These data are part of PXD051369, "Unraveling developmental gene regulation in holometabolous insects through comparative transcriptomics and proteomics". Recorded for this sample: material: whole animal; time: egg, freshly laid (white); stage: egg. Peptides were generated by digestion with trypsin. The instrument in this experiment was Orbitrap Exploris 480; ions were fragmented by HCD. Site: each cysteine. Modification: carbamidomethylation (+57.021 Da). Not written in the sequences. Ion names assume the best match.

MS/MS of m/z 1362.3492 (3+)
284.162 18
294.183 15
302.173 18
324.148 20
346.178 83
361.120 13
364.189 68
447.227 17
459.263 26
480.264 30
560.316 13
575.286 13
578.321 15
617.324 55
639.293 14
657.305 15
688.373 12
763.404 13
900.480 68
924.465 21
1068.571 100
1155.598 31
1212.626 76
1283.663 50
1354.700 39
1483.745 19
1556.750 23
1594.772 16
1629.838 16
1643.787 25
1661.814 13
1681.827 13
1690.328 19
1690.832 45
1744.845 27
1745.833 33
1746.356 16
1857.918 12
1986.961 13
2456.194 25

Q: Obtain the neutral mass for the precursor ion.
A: 4084.026 Da, where the mass equals 3 times (m/z − 1.00728).

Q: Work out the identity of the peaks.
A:
294.183  y2+ +FK
480.264  y3+ +W
617.324  y4+ +H
900.480  y7+ +PSV
1068.571  y9+ +PA
1155.598  y10+ +S
1212.626  y11+ +G
1283.663  y12+ +A
1354.700  y13+ +A
1483.745  y14+ +E
1643.787  y15+ +C
1857.918  y17+ +LT
1986.961  y18+ +E
2456.194  y23+
1556.750  y29++
1661.814  y31++ +PL
1690.328  y32++ +G
364.189  b3+ +YLS
578.321  b5+ +IT
763.404  b7+ +QG
1629.838  b15+
1681.827  y32-NH3++
346.178  b3-H2O+
459.263  b4-H2O+
560.316  b5-H2O+
688.373  b6-H2O+
284.162  internal PSV
302.173  internal SIT
324.148  internal HW
361.120  internal CEA
657.305  internal PSYAHT
1690.832  y32++ iso1

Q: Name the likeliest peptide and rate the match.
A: YLSITQGPLPSYAHTPGTTIELTCEAAGSPAPSVHWFK - 99%